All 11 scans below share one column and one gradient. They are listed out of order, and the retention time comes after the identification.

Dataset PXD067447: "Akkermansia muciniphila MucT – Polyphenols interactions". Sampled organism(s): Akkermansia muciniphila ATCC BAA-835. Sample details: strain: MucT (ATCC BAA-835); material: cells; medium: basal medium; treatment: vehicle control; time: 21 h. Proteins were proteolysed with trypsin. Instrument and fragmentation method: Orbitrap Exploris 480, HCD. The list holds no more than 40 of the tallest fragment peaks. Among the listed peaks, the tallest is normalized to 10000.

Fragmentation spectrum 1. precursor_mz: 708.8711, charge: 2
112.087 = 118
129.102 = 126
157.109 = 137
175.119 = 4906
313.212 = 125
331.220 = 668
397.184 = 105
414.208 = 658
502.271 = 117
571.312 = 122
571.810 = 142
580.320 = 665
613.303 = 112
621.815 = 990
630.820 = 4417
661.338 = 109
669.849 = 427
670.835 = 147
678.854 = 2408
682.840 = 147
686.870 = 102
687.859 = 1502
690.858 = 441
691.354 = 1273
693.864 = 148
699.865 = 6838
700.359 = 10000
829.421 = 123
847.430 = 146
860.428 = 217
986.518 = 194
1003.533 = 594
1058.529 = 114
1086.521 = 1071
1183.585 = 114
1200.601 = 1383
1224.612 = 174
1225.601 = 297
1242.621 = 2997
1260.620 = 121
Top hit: QERPVSYPERR (0.99)
What each peak is:
112.09 → imm R-NH3
157.11 → y1-H2O
175.12 → y1
313.21 → y2-H2O
331.22 → y2
397.18 → b3-NH3
414.21 → b3
502.27 → y8 2+
571.31 → y9-H2O 2+
571.81 → y9-NH3 2+
580.32 → y9 2+
613.30 → b10-NH3 2+
621.82 → b10 2+
699.87 → p-H2O 2+
700.36 → p-NH3 2+
860.43 → b7
1003.53 → y8
1058.53 → a9
1086.52 → b9
1224.61 → b10-H2O
1225.60 → b10-NH3
1242.62 → b10
Elution time: 8.9 minutes

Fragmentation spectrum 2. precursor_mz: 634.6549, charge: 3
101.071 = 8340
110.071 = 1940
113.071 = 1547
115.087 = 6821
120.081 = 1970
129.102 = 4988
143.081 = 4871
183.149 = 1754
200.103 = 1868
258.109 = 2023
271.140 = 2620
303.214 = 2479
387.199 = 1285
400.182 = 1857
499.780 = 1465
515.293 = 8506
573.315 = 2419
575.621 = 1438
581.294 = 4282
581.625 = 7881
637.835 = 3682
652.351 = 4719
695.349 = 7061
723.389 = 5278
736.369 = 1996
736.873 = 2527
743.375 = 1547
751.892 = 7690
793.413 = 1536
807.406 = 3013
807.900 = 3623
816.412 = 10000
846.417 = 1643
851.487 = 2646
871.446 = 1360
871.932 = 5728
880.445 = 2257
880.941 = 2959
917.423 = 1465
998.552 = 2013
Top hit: AAQELDEFFKAHPDRK (0.99)
What each peak is:
101.07 → imm Q
110.07 → imm H
115.09 → a2
120.08 → imm F
129.10 → y1-H2O
143.08 → b2
200.10 → AQ internal
258.11 → QE internal
271.14 → b3
303.21 → y2
400.18 → b4
499.78 → y8 2+
515.29 → y4
573.32 → y9 2+
637.84 → y10 2+
652.35 → y5
695.35 → y11 2+
723.39 → y6
743.38 → y12-NH3 2+
751.89 → y12 2+
807.41 → y13-H2O 2+
807.90 → y13-NH3 2+
816.41 → y13 2+
851.49 → y7
871.93 → y14-NH3 2+
880.45 → y14 2+
880.94 → y14 2+ M+1
998.55 → y8
Elution time: 23.4 minutes

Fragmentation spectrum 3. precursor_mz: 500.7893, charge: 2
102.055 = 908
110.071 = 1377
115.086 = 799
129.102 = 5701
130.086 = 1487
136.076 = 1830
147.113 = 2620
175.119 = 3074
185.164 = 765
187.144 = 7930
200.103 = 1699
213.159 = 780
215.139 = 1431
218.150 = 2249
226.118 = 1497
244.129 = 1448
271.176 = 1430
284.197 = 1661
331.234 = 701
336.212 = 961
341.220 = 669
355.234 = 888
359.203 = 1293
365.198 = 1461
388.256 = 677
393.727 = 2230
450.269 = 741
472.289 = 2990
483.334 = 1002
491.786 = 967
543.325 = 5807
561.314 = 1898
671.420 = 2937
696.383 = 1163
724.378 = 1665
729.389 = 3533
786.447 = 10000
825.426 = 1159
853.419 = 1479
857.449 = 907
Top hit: TIDKALSPR (0.90)
What each peak is:
175.12 → y1
187.14 → a2
215.14 → b2
244.13 → DK internal
336.21 → y6 2+
359.20 → y3
393.73 → y7 2+
450.27 → y8 2+
472.29 → y4
491.79 → p-H2O 2+
543.33 → y5
671.42 → y6
786.45 → y7
Elution time: 10.8 minutes

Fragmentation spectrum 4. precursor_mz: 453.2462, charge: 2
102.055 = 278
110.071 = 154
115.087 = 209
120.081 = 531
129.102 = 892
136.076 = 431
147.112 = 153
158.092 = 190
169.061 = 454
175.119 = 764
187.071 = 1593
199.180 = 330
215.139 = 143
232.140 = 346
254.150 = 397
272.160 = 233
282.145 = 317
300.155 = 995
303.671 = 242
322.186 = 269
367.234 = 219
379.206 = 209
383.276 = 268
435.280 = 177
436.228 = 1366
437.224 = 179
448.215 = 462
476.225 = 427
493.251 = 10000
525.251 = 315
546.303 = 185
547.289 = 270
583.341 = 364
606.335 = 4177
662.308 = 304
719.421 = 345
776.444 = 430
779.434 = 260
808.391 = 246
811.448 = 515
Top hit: EGLLGGGFR (0.99)
What each peak is:
102.06 → a1
120.08 → imm F
158.09 → y1-NH3
169.06 → b2-H2O
175.12 → y1
187.07 → b2
272.16 → a3
282.15 → b3-H2O
300.16 → b3
303.67 → y6 2+
322.19 → y2
379.21 → y3
436.23 → y4
476.23 → y5-NH3
493.25 → y5
606.34 → y6
719.42 → y7
776.44 → y8
Elution time: 27.0 minutes

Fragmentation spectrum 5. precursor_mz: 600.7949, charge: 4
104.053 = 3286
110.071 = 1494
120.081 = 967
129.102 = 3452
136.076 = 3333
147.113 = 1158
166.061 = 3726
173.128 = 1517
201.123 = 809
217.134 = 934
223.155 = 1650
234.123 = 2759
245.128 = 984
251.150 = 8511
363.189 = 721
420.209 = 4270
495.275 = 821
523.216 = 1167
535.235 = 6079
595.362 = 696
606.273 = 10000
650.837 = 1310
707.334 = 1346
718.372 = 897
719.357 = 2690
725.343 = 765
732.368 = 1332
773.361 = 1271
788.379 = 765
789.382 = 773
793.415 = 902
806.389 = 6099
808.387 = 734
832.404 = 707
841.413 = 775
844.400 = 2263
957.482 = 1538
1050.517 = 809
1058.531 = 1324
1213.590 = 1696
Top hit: IHPFYDALTKNYMSLADGSEK (0.99)
What each peak is:
104.05 → imm M
110.07 → imm H
120.08 → imm F
129.10 → y1-H2O
136.08 → imm Y
147.11 → y1
173.13 → SL-CO internal
201.12 → SL internal
217.13 → PF-CO internal
223.16 → a2
245.13 → PF internal
251.15 → b2
363.19 → y3
420.21 → y4
495.28 → b4
523.22 → PFYD internal
535.24 → y5
606.27 → y6
650.84 → b11 2+
719.36 → y7
732.37 → b12 2+
773.36 → b6
788.38 → y8-H2O
789.38 → b13-NH3 2+
806.39 → y8
832.40 → b14-H2O 2+
841.41 → b14 2+
844.40 → b7
957.48 → b8
1058.53 → b9
Elution time: 33.9 minutes

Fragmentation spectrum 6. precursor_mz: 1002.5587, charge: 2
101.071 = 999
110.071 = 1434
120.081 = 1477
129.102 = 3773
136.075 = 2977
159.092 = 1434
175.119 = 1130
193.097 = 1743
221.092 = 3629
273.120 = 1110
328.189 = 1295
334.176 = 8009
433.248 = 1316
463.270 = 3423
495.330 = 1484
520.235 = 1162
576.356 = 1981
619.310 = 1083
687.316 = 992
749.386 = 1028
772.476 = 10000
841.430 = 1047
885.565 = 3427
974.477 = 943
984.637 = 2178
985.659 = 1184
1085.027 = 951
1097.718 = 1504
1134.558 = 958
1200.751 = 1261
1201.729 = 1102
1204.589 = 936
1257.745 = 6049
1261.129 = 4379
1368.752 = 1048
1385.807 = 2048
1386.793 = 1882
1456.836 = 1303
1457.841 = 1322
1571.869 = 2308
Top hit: GYLVDAQGCIVLPVIGKMK (0.99)
What each peak is:
101.07 → imm Q
129.10 → y1-H2O
136.08 → imm Y
193.10 → a2
221.09 → b2
328.19 → LVD internal
334.18 → b3
433.25 → b4
463.27 → y4
495.33 → PVIGK internal
576.36 → y5
619.31 → b6
772.48 → y7
885.57 → y8
984.64 → y9
1097.72 → y10
1257.75 → y12
1385.81 → y13
1456.84 → y14
1457.84 → y14 M+1
1571.87 → y15
Elution time: 40.6 minutes

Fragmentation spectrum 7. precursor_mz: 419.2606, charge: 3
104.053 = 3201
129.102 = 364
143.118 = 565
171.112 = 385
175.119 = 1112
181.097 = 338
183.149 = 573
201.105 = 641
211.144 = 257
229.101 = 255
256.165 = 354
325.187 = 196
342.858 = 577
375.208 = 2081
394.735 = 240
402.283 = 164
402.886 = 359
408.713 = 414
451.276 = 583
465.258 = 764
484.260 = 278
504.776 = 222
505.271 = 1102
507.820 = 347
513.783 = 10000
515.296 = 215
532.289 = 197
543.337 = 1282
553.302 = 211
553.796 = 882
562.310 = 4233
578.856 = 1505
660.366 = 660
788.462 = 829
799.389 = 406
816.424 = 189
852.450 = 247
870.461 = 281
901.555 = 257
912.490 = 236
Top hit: VAALIKEEVRK (0.90)
What each peak is:
129.10 → y1-H2O
143.12 → a2
171.11 → b2
394.74 → y6 2+
402.28 → y3
451.28 → y7 2+
507.82 → y8 2+
543.34 → y9 2+
578.86 → y10 2+
660.37 → y5
788.46 → y6
901.56 → y7
Elution time: 12.0 minutes

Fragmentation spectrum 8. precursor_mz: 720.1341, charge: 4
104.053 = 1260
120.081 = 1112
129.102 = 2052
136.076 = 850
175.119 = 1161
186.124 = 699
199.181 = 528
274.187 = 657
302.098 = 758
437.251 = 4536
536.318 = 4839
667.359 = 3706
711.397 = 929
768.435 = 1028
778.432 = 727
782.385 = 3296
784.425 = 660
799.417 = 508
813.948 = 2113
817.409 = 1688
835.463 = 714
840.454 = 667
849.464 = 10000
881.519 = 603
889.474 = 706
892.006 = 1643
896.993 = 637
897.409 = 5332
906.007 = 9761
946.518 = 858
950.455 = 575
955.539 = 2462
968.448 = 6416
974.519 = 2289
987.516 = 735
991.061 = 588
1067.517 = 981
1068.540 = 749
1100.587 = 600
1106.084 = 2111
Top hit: SGVGKSETALGLIERGAALVADDMVYVR (0.99)
What each peak is:
104.05 → imm M
136.08 → imm Y
175.12 → y1
186.12 → GK internal
274.19 → y2
302.10 → ADD internal
437.25 → y3
536.32 → y4
667.36 → y5
711.40 → y20 3+
778.43 → b16 2+
782.39 → y6
813.95 → b17 2+
817.41 → b9
840.45 → b18-H2O 2+
849.46 → b18 2+
889.47 → y16 2+
896.99 → b19-H2O 2+
897.41 → y7
906.01 → b19 2+
955.54 → b20 2+
968.45 → y8
974.52 → y18 2+
987.52 → b11
991.06 → b21 2+
1067.52 → y9
1100.59 → b12
1106.08 → b23 2+
Elution time: 53.4 minutes

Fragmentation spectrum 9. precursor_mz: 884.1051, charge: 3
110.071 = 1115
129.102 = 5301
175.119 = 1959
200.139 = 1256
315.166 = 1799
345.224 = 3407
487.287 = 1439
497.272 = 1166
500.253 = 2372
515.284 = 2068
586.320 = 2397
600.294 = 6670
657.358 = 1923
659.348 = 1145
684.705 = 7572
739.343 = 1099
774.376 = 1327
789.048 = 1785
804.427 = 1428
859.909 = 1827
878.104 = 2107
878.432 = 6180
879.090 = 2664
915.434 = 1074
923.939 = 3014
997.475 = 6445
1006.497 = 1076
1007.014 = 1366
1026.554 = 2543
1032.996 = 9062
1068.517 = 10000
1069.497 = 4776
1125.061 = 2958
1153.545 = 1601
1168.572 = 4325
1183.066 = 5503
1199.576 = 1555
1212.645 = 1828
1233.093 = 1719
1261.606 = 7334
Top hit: KGESLAAFQQIYDAEYGYRDVAR (0.99)
What each peak is:
175.12 → y1
315.17 → b3
345.22 → y3
487.29 → a5
497.27 → b5-H2O
500.25 → y8 2+
515.28 → b5
586.32 → b6
600.29 → y10 2+
657.36 → b7
739.34 → y12 2+
804.43 → b8
859.91 → y14 2+
878.10 → p-H2O 3+
878.43 → p-NH3 3+
915.43 → y15-NH3 2+
923.94 → y15 2+
997.48 → y16 2+
1033.00 → y17 2+
1068.52 → y18 2+
1125.06 → y19 2+
1153.55 → b20 2+
1168.57 → y20 2+
1199.58 → y10
1233.09 → y21 2+
1261.61 → y22 2+
Elution time: 33.3 minutes

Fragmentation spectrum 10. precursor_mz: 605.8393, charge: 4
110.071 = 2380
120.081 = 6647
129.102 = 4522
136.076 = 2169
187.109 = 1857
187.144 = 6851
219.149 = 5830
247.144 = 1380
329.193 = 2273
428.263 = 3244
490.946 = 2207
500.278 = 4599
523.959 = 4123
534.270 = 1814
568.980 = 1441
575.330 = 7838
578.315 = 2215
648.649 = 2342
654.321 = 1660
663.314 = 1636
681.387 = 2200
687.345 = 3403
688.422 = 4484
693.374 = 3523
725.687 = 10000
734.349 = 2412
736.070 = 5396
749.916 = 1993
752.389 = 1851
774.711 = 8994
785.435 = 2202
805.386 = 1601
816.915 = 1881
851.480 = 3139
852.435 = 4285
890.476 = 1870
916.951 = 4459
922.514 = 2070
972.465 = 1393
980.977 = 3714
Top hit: TLKNAIEHNRLAHAYLFVGPR (0.99)
What each peak is:
110.07 → imm H
120.08 → imm F
136.08 → imm Y
187.14 → a2
329.19 → y3
428.26 → y4
500.28 → b13 3+
523.96 → b14 3+
575.33 → y5
578.32 → b15 3+
681.39 → b12 2+
693.37 → y18 3+
736.07 → y19 3+
749.92 → b13 2+
785.44 → b14 2+
851.48 → y7
890.48 → y15 2+
922.51 → y8
Probable second peptide in the scan: VFDVQEAEKRQSQAAAEEVMR [z=4] - b2 247.14, y4 534.27, y5 663.31, y6 734.35, y7 805.39
Elution time: 25.4 minutes

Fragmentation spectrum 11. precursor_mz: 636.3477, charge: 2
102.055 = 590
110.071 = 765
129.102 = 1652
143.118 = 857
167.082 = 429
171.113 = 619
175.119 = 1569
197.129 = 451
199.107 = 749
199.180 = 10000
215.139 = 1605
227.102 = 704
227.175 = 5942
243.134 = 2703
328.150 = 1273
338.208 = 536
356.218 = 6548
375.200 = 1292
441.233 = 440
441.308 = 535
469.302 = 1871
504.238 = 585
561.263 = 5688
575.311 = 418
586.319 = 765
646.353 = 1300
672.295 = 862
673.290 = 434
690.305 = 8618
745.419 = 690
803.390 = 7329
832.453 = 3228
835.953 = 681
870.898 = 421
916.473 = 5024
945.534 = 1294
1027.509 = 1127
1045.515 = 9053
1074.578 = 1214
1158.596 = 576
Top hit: LIELIEGEAER (0.99)
What each peak is:
102.06 → imm E
175.12 → y1
199.18 → a2
215.14 → IE-CO internal
227.18 → b2
243.13 → IE internal
338.21 → b3-H2O
356.22 → b3
375.20 → y3
441.31 → a4
469.30 → b4
504.24 → y4
561.26 → y5
672.30 → y6-H2O
690.31 → y6
803.39 → y7
916.47 → y8
1027.51 → y9-H2O
1045.52 → y9
1158.60 → y10
Elution time: 29.0 minutes